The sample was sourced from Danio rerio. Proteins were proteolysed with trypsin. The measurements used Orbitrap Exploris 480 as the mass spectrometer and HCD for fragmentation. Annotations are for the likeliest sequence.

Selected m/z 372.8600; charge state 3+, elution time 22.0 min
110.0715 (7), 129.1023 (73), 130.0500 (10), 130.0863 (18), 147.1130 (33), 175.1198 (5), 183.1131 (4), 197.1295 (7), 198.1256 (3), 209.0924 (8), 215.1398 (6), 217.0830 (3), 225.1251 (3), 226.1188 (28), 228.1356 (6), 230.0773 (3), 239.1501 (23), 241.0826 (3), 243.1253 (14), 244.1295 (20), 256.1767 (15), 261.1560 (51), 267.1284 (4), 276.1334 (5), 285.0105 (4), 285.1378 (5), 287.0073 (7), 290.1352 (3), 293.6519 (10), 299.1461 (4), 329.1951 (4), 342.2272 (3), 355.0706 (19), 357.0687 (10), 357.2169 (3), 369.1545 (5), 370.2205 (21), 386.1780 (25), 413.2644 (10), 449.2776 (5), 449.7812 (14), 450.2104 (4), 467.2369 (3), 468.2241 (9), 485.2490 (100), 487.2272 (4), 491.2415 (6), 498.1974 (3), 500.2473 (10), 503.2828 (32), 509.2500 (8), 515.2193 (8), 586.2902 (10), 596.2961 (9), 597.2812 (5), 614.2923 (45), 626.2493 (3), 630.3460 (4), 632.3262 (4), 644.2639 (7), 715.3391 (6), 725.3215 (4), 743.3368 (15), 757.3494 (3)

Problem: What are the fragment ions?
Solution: y1 +K = 147.1130, y2 +N = 261.1560, y4 +EL = 503.2828, y5 +E = 632.3262, y8++ +RND = 509.2500, b2 +VR = 256.1767, b3 +N = 370.2205, b4 +D = 485.2490, b4++ = 243.1253, b5 +E = 614.2923, b6 +E = 743.3368, y1-H2O = 129.1023, y1-NH3 = 130.0863, y2-NH3 = 244.1295, y3-NH3 = 357.2169, y8-H2O++ = 500.2473, b2-NH3 = 239.1501, b4-H2O = 467.2369, b4-NH3 = 468.2241, b6-H2O = 725.3215, a3 = 342.2272, a6 = 715.3391, int(LN) = 228.1356, int(ND) = 230.0773, int(RND) = 386.1780, int(RNDE) = 515.2193

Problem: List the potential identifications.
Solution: VRNDEELNK [secure, 99%]

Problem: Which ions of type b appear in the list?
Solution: b2, b3, b4, b5 and b6.

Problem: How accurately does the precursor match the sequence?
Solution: Theoretical m/z = 372.8596, thus error = +1.0 ppm.